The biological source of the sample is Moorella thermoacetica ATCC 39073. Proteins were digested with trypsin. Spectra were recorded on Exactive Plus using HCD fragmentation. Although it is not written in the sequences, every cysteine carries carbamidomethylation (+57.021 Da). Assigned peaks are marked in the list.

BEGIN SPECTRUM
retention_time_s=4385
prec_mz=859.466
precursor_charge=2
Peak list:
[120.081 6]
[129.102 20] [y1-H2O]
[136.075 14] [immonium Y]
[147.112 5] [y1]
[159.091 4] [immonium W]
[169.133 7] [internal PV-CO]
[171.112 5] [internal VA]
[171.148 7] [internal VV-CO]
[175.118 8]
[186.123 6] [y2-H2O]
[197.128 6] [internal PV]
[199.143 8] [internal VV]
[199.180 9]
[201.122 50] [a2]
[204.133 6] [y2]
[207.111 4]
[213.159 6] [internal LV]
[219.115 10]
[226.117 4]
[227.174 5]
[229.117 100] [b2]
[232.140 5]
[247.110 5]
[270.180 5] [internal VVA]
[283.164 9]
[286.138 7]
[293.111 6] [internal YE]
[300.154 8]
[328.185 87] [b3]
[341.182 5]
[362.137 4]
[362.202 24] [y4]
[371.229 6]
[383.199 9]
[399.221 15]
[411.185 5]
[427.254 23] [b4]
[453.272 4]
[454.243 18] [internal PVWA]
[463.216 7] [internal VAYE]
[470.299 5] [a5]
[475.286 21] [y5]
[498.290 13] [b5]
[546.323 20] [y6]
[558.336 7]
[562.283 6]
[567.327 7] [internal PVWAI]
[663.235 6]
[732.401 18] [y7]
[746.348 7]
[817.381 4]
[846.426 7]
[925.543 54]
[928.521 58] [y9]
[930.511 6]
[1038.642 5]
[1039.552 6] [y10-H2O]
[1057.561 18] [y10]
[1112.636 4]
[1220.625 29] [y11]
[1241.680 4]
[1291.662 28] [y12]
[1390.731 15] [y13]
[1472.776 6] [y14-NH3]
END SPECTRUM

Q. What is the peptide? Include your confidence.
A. DLVVAYEPVWAIGTGK
Probability: 99%